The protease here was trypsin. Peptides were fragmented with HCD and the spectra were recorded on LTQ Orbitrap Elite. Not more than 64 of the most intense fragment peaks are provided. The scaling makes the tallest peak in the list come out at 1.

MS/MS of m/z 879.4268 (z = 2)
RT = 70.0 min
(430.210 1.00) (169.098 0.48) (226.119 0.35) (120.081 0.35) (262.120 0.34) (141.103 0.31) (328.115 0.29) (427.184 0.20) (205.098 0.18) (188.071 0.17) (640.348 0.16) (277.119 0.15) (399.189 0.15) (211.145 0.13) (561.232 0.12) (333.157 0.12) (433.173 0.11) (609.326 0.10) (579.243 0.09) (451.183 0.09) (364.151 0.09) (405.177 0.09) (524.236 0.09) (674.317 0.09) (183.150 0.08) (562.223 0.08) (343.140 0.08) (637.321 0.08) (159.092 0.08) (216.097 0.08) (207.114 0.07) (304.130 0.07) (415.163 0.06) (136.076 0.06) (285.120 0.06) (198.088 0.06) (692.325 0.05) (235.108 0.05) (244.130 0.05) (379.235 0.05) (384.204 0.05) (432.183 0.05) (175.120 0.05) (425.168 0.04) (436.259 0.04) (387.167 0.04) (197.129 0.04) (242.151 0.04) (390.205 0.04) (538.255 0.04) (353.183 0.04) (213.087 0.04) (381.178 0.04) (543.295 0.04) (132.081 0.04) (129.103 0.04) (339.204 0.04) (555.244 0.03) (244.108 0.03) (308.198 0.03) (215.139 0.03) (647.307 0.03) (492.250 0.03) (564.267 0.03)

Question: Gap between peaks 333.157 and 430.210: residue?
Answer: The gap equals 97.053 and corresponds to proline (P), which has a residue mass of 97.053.

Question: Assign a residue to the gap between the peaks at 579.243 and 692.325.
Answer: gap=113.082; residue=leucine or isoleucine (L/I); residue mass=113.084

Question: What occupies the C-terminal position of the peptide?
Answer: W, tryptophan.

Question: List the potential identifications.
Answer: QSSFEIPDDVPLPAGW
Chance of being right: 0.99

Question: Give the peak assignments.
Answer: y1 at 205.098, y2 at 262.120, y3 at 333.157, y4 at 430.210, y5 at 543.295, y6 at 640.348, b2 at 216.097, b5 at 579.243, b6 at 692.325, y2-18 at 244.108, b2-18 at 198.088, b3-18 at 285.120, b4-17 at 433.173, b5-18 at 561.232, b6-18 at 674.317, internal PA-28 at 141.103, internal PA at 169.098, internal IP-28 at 183.150, internal VP at 197.129, internal SF-28 at 207.114, internal IP at 211.145, internal PD at 213.087, internal PAG at 226.119, internal SF at 235.108, internal FE at 277.119, internal PLP at 308.198, internal PDD at 328.115, internal LPAG at 339.204, internal SFE at 364.151, internal PLPA at 379.235, internal FEI at 390.205, internal PDDV at 427.184, internal PLPAG at 436.259, internal SSFE at 451.183, internal PDDVP at 524.236, internal PDDVPL at 637.321, Imm-F at 120.081, Imm-W at 159.092

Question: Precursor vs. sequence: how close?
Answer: The computed m/z is 879.4227; the error is therefore +4.7 ppm.